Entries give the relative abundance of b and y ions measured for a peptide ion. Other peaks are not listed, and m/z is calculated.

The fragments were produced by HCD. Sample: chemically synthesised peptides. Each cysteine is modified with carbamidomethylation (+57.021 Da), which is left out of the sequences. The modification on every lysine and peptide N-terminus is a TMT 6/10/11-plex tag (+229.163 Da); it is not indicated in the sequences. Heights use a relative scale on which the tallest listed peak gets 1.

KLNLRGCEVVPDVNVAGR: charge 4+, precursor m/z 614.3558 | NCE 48
175.1190 [0.95] <y1>
232.1404 [0.19] <y2>
294.2177 [0.16] <b1^2>
303.1775 [0.45] <y3>
350.7597 [0.08] <b2^2>
361.9183 [0.07] <b5^3>
402.2459 [0.31] <y4>
407.7812 [0.32] <b3^2>
434.2690 [0.09] <b7^3>
464.3232 [0.17] <b4^2>
477.2832 [0.58] <b8^3>
510.3060 [0.13] <b9^3>
516.2889 [0.43] <y5>
542.3738 [0.09] <b5^2>
543.3288 [0.03] <b10^3>
570.8845 [0.14] <b6^2>
587.4281 [0.14] <b1>
615.3573 [1.00] <y6>
650.8998 [0.14] <b7^2>
715.4211 [0.76] <b8^2>
730.3842 [0.36] <y7>
764.9553 [0.19] <b9^2>
827.4370 [0.49] <y8>
920.5294 [0.07] <b12^2>
926.5054 [0.03] <y9>
1429.8350 [0.02] <b8>

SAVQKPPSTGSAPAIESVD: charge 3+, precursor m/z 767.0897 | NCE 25
233.1132 [0.05] <y2>
320.1452 [0.03] <y3>
449.1878 [0.02] <y4>
486.8158 [0.23] <b5^2>
487.3078 [0.06] <b3>
562.2719 [0.01] <y5>
627.3845 [0.03] <b8^2>
677.9084 [0.05] <b9^2>
706.4191 [0.02] <b10^2>
730.3618 [0.06] <y7>
749.9351 [0.11] <b11^2>
785.4537 [1.00] <b12^2>
869.4986 [0.77] <b14^2>
926.0406 [0.36] <b15^2>
972.6243 [0.01] <b5>
990.5620 [0.24] <b16^2>
1034.0780 [0.16] <b17^2>

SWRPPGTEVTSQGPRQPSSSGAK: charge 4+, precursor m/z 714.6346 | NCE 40
317.2022 [0.04] <b1>
330.1950 [0.04] <b3^2>
376.2757 [0.12] <y1>
447.3128 [0.03] <y2>
503.2816 [0.04] <b2>
504.3343 [0.06] <y3>
570.8036 [0.07] <b8^2>
591.3663 [0.04] <y4>
622.3514 [0.02] <y10^2>
622.6655 [0.04] <b15^3>
649.3429 [0.02] <y17^3>
650.8622 [0.04] <y11^2>
659.3827 [0.03] <b3>
670.8616 [0.02] <b10^2>
678.3984 [0.04] <y5>
714.3777 [0.75] <b11^2>
714.8915 [1.00] <y12^2>
758.4075 [0.07] <y13^2>
765.4304 [0.04] <y6>
778.4069 [0.05] <b12^2>
806.9177 [0.08] <b13^2>
808.9313 [0.08] <y14^2>
827.4208 [0.02] <b22^3>
858.4655 [0.06] <y15^2>
862.4832 [0.12] <y7>
922.9868 [0.03] <y16^2>
973.5107 [0.05] <y17^2>
1050.5477 [0.05] <y19^2>
1099.0742 [0.06] <y20^2>

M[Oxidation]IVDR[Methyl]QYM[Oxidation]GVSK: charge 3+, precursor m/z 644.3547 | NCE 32
376.2757 [0.20] <y1>
377.2056 [0.13] <b1>
383.7202 [0.04] <y5^2>
437.7545 [0.09] <b5^2>
463.3078 [0.46] <y2>
465.2518 [0.08] <y6^2>
490.2897 [0.05] <b2>
501.7838 [0.05] <b6^2>
529.2811 [0.03] <y7^2>
562.3762 [0.09] <y3>
583.3155 [0.21] <b7^2>
589.3581 [0.09] <b3>
614.3395 [1.00] <y8^2>
619.3976 [0.55] <y4>
656.8332 [0.04] <b8^2>
671.8530 [0.07] <y9^2>
704.3850 [0.22] <b4>
721.3871 [0.11] <y10^2>
766.4330 [0.10] <y5>
777.9292 [0.18] <y11^2>
929.4964 [0.08] <y6>

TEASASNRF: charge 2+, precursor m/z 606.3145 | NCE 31
166.0863 [0.09] <y1>
322.1874 [0.06] <y2>
331.2179 [0.27] <b1>
436.2303 [0.05] <y3>
460.2605 [0.44] <b2>
523.2623 [0.06] <y4>
523.7750 [1.00] <b8^2>
531.2976 [0.30] <b3>
594.2994 [0.10] <y5>
618.3297 [0.40] <b4>
681.3315 [0.15] <y6>
689.3668 [0.48] <b5>
752.3686 [0.35] <y7>
776.3987 [0.28] <b6>
881.4112 [0.21] <y8>
890.4417 [0.18] <b7>

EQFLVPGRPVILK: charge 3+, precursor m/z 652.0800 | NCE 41
359.2128 [0.60] <b1>
376.2757 [0.71] <y1>
399.7862 [0.02] <y5^2>
477.8367 [0.02] <y6^2>
487.2714 [0.75] <b2>
489.3598 [0.66] <y2>
554.8738 [0.26] <y8^2>
578.8375 [0.23] <b8^2>
602.4438 [0.44] <y3>
604.4080 [0.10] <y9^2>
627.3638 [0.02] <b9^2>
634.3398 [0.98] <b3>
660.9501 [0.08] <y10^2>
676.8980 [0.04] <b10^2>
701.5123 [0.11] <y4>
733.4401 [0.05] <b11^2>
734.4843 [0.10] <y11^2>
747.4238 [1.00] <b4>
789.9821 [0.06] <b12^2>
798.5651 [0.62] <y5>
846.4922 [0.65] <b5>
1000.5665 [0.03] <b7>
1011.6876 [0.02] <y7>
1108.7404 [0.22] <y8>
1207.8088 [0.05] <y9>
1320.8928 [0.04] <y10>
1467.9613 [0.02] <y11>

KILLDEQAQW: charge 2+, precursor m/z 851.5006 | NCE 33
205.0972 [0.06] <y1>
333.1557 [0.11] <y2>
404.1928 [0.02] <y3>
521.3572 [0.81] <b5^2>
585.8785 [0.37] <b6^2>
587.4281 [0.12] <b1>
649.9078 [1.00] <b7^2>
685.4264 [0.78] <b8^2>
700.5121 [0.09] <b2>
749.4557 [0.48] <b9^2>
813.5963 [0.09] <b3>
926.6803 [0.06] <b4>
1041.7073 [0.13] <b5>
1170.7499 [0.09] <b6>
1298.8083 [0.11] <b7>
1369.8456 [0.08] <b8>

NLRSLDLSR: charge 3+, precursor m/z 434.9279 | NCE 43
175.1190 [0.83] <y1>
262.1510 [0.21] <y2>
307.2028 [0.28] <b3^2>
344.2131 [0.88] <b1>
350.7188 [0.12] <b4^2>
375.2350 [0.86] <y3>
407.2608 [0.09] <b5^2>
423.7432 [0.02] <y7^2>
457.2972 [0.32] <b2>
464.7743 [1.00] <b6^2>
480.2853 [0.04] <y8^2>
490.2620 [0.33] <y4>
521.3163 [0.03] <b7^2>
564.8323 [0.03] <b8^2>
603.3461 [0.10] <y5>
690.3781 [0.20] <y6>
928.5413 [0.01] <b6>